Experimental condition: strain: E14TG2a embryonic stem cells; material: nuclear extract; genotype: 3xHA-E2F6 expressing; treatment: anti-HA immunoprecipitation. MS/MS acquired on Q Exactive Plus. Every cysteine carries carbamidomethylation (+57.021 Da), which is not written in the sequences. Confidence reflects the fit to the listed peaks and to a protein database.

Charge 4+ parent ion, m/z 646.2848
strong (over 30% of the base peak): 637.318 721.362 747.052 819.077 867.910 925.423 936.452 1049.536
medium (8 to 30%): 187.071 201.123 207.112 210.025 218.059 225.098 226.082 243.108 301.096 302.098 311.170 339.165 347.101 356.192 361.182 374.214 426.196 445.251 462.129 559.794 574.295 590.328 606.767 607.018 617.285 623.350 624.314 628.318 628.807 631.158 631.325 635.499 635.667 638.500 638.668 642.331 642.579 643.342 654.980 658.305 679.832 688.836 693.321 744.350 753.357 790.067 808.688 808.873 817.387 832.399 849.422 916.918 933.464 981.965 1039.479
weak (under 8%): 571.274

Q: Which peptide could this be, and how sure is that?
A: GTCGEDLDTQEEEGKDDLTKGER
ID confidence: 99%

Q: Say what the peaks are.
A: [(301.096, "b3-18"), (302.098, "int(GED)"), (347.101, "int(CGE)"), (361.182, "y3"), (462.129, "int(CGED)"), (559.794, "y10^2"), (590.328, "y5"), (606.767, "y21^4"), (607.018, "y21^4 iso1"), (617.285, "y16^3"), (624.314, "y11^2"), (654.980, "y17^3"), (679.832, "y12-18^2"), (688.836, "y12^2"), (693.321, "y18^3"), (744.350, "y13-18^2"), (753.357, "y13^2"), (808.688, "y21^3"), (808.873, "y14-17^2"), (817.387, "y14^2"), (867.910, "y15^2"), (916.918, "y16-17^2"), (925.423, "y16^2"), (933.464, "y8"), (981.965, "y17^2"), (1039.479, "y18^2")]